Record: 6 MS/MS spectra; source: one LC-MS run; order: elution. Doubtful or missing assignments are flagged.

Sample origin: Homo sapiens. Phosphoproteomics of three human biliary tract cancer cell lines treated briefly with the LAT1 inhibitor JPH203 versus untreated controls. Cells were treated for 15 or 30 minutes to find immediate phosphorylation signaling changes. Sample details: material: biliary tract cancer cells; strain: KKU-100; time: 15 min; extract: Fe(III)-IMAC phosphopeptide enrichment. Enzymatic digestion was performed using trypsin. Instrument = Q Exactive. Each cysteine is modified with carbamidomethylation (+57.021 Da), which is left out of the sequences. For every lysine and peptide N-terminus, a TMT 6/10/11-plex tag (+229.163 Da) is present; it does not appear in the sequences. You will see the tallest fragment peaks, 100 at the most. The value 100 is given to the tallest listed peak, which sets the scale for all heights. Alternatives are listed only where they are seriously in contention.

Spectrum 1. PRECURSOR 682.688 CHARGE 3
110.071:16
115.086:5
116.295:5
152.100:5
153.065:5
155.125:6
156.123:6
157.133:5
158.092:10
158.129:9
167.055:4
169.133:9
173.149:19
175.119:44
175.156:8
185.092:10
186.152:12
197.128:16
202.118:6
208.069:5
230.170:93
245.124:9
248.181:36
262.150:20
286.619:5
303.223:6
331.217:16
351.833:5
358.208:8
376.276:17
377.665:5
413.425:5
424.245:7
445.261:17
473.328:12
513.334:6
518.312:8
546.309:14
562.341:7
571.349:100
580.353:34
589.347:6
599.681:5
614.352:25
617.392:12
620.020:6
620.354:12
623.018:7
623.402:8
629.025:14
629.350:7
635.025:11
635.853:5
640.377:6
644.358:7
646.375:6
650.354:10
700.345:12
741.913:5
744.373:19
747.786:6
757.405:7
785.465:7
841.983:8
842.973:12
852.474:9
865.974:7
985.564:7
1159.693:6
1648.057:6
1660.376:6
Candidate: TNTM(+15.99)NGSKS(+79.97)PVISR - very likely; else TNT(+79.97)M(+15.99)NGSKSPVISR - long shot
The fragments leave the site open.
Modifications: oxidation on M4 and phosphorylation on S9
Theoretical neutral mass: 2045.0382 Da
Precursor neutral mass: 2045.042 Da
Peak labels for the leading candidate:
  175.119 y1
  262.150 y2
  571.349 y5
  331.217 b1
  445.261 b2
  546.309 b3
  158.092 y1-NH3
  245.124 y2-NH3
  358.208 y3-NH3
  640.377 y6-H3PO4
  303.223 a1
  518.312 a3
  230.170 whole tag

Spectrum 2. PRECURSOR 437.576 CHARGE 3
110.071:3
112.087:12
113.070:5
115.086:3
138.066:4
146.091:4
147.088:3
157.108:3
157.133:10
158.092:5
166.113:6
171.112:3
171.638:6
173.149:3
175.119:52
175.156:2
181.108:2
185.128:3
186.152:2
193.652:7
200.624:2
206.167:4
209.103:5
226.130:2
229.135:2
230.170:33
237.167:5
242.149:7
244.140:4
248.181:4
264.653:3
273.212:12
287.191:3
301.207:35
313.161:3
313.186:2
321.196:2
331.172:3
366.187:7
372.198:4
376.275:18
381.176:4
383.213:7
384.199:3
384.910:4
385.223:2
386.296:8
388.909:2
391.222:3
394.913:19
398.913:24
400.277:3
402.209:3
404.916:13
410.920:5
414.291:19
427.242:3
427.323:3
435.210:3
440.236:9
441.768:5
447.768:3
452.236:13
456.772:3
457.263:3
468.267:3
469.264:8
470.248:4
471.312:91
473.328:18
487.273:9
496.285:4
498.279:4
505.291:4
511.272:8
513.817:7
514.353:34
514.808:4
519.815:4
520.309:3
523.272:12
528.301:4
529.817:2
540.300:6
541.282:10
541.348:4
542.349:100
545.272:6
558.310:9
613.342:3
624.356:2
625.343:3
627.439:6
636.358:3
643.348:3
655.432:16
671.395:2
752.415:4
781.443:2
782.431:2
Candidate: AIGALASS(+79.97)RR - likely; else AIGALAS(+79.97)SRR - long shot
The fragments leave the site open.
Precursor neutral mass: 1309.706 Da
Peak labels for the leading candidate:
  175.119 y1
  166.113 y2²⁺
  301.207 b1
  414.291 b2
  471.312 b3
  542.349 b4
  655.432 b5
  157.108 y1-H2O
  158.092 y1-NH3
  200.624 y3-H3PO4²⁺
  487.273 y4-H3PO4
  244.140 y4-H3PO4²⁺
  558.310 y5-H3PO4
  671.395 y6-H3PO4
  456.772 y9-H3PO4²⁺
  519.815 b9-H3PO4²⁺
  273.212 a1
  386.296 a2
  514.353 a4
  627.439 a5
  404.916 prec-H3PO4³⁺
  157.133 int. AL-CO
  171.112 int. IG
  185.128 int. AL
  242.149 int. IGA
  313.186 int. GALA
  112.087 immonium R-NH3
  230.170 whole tag

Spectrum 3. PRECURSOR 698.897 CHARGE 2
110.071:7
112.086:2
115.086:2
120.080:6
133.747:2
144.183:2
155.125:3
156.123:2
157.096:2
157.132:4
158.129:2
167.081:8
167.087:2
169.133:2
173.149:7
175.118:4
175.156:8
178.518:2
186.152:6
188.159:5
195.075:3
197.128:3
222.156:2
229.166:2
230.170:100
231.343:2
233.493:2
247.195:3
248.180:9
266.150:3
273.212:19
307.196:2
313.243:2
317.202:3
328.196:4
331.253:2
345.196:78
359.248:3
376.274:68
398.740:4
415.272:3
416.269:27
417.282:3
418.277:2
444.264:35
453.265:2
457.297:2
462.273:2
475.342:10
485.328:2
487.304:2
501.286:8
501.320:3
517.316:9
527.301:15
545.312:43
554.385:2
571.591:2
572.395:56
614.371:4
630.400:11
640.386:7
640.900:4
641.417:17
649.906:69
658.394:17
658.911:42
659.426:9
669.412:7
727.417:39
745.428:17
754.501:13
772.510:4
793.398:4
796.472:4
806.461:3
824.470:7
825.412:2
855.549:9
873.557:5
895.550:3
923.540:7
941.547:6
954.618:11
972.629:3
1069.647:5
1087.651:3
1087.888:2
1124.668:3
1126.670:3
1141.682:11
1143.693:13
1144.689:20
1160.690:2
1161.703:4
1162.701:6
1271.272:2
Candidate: DVTLS(+79.97)PVK - near certain
Modifications: phosphorylation on S5
Theoretical neutral mass: 1395.7780 Da
Precursor neutral mass: 1395.779 Da
Peak labels:
  376.274 y1
  475.342 y2
  572.395 y3
  345.196 b1
  444.264 b2
  545.312 b3
  658.394 b4
  359.248 y1-NH3
  554.385 y3-H2O
  641.417 y4-H3PO4
  754.501 y5-H3PO4
  855.549 y6-H3PO4
  954.618 y7-H3PO4
  527.301 b3-H2O
  640.386 b4-H2O
  727.417 b5-H3PO4
  824.470 b6-H3PO4
  923.540 b7-H3PO4
  317.202 a1
  416.269 a2
  517.316 a3
  630.400 a4
  649.906 prec-H3PO4²⁺
  169.133 int. PV-CO
  197.128 int. PV
  230.170 whole tag

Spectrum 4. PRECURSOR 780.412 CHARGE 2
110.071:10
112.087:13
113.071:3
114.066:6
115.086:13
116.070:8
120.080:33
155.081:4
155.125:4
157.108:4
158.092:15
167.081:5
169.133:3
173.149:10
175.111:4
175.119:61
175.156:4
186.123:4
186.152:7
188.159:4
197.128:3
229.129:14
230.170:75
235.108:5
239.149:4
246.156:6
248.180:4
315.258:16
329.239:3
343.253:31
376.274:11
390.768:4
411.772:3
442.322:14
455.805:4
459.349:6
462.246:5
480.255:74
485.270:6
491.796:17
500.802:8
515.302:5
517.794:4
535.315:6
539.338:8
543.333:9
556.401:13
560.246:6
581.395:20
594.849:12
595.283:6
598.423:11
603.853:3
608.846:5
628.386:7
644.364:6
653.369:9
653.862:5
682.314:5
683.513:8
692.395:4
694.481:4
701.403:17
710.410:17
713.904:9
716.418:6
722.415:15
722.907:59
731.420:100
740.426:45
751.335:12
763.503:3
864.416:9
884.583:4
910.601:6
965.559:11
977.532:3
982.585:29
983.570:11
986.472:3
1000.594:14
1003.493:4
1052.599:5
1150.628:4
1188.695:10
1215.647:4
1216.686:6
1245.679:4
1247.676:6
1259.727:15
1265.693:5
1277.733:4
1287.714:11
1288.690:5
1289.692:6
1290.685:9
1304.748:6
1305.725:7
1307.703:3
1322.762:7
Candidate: LVRLS(+79.97)SDSFAR - very likely
Modifications: phosphorylation on S5
Theoretical neutral mass: 1558.8071 Da
Precursor neutral mass: 1558.809 Da
Peak labels:
  175.119 y1
  246.156 y2
  480.255 y4
  595.283 y5
  682.314 y6
  343.253 b1
  442.322 b2
  598.423 b3
  157.108 y1-H2O
  158.092 y1-NH3
  229.129 y2-NH3
  462.246 y4-H2O
  751.335 y7-H3PO4
  864.416 y8-H3PO4
  581.395 b3-NH3
  694.481 b4-NH3
  390.768 b5-H3PO4²⁺
  982.585 b7-H3PO4
  491.796 b7-H3PO4²⁺
  535.315 b8-H3PO4²⁺
  1216.686 b9-H3PO4
  608.846 b9-H3PO4²⁺
  1287.714 b10-H3PO4
  644.364 b10-H3PO4²⁺
  315.258 a1
  731.420 prec-H3PO4²⁺
  235.108 int. SF
  112.087 immonium R-NH3
  120.080 immonium F
  230.170 whole tag

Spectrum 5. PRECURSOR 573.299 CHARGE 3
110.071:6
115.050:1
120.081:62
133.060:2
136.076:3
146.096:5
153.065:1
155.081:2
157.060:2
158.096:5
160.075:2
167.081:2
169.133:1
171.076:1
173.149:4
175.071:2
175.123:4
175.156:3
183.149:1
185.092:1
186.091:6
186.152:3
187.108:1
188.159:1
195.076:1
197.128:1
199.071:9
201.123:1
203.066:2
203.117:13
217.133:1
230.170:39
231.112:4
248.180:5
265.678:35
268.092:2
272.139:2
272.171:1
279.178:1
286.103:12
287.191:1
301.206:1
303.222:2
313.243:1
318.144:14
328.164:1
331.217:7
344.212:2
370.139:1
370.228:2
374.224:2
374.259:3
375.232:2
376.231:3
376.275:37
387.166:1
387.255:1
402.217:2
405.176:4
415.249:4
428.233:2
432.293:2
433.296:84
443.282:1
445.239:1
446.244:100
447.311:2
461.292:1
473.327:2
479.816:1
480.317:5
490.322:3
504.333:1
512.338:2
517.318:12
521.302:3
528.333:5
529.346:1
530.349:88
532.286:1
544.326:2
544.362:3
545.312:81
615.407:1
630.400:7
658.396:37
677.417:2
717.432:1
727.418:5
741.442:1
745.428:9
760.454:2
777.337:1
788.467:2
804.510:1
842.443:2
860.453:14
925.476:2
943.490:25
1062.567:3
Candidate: TDVISDT(+79.97)FPGK - near certain
Modifications: phosphorylation on T7
Theoretical neutral mass: 1716.8741 Da
Precursor neutral mass: 1716.875 Da
Peak labels:
  376.275 y1
  433.296 y2
  530.349 y3
  265.678 y3²⁺
  677.417 y4
  331.217 b1
  446.244 b2
  545.312 b3
  658.396 b4
  745.428 b5
  860.453 b6
  512.338 y3-H2O
  760.454 y5-H3PO4
  428.233 b2-H2O
  727.418 b5-H2O
  842.443 b6-H2O
  943.490 b7-H3PO4
  303.222 a1
  517.318 a3
  630.400 a4
  717.432 a5
  155.081 int. PG
  175.071 int. SD-CO
  201.123 int. IS
  203.066 int. SD
  120.081 immonium F
  230.170 whole tag

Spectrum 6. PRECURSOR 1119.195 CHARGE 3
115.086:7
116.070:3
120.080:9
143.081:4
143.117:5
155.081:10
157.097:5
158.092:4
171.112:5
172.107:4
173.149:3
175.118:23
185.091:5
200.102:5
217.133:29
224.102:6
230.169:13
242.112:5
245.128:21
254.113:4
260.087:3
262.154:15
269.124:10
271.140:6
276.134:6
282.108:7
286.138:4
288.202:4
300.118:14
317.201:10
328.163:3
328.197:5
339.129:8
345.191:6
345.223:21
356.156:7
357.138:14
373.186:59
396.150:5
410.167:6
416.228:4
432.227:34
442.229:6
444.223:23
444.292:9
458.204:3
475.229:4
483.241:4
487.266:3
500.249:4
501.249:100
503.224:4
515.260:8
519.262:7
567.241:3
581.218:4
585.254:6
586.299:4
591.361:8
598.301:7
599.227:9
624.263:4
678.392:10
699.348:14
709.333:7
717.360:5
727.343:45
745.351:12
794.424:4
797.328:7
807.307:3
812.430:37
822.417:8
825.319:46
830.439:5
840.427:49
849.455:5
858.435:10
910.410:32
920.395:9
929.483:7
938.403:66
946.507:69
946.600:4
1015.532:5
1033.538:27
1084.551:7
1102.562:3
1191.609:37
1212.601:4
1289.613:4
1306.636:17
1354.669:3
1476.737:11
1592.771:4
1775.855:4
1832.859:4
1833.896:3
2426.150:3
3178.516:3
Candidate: SDS(+79.97)PEIPFQAAAGPSDGLDASSPGNSFVGLR - near certain
Modifications: phosphorylation on S3
Theoretical neutral mass: 3354.5608 Da
Precursor neutral mass: 3354.563 Da
Peak labels:
  175.118 y1
  288.202 y2
  345.223 y3
  444.292 y4
  591.361 y5
  678.392 y6
  849.455 y8
  946.507 y9
  1033.538 y10
  1191.609 y12
  1306.636 y13
  1476.737 y15
  1775.855 y18
  1832.859 y19
  317.201 b1
  432.227 b2
  599.227 b3
  825.319 b5
  938.403 b6
  158.092 y1-NH3
  328.197 y3-NH3
  416.228 y8-H2O²⁺
  929.483 y9-NH3
  1015.532 y10-H2O
  1102.562 y11-H2O
  1289.613 y13-NH3
  501.249 b3-H3PO4
  581.218 b3-H2O
  598.301 b4-H3PO4
  727.343 b5-H3PO4
  807.307 b5-H2O
  840.427 b6-H3PO4
  920.395 b6-H2O
  1084.551 b8-H3PO4
  1212.601 b9-H3PO4
  1354.669 b11-H3PO4
  797.328 a5
  910.410 a6
  115.086 int. AA-CO
  143.081 int. AA
  143.117 int. GL-CO
  155.081 int. GP
  157.097 int. VG
  171.112 int. GL
  172.107 int. QA-CO
  185.091 int. PS
  200.102 int. QA
  217.133 int. PF-CO
  224.102 int. GPS-H2O
  242.112 int. GPS
  245.128 int. PF
  260.087 int. SDG
  269.124 int. PGN
  271.140 int. QAA
  276.134 int. FQ
  282.108 int. PSD-H2O
  286.138 int. DGL
  300.118 int. PSD
  356.156 int. SPGN
  357.138 int. GPSD
  373.186 int. PFQ
  444.223 int. PFQA
  503.224 int. PGNSF
  515.260 int. PFQAA
  585.254 int. PSDGLD
  586.299 int. PFQAAA
  120.080 immonium F
  230.169 whole tag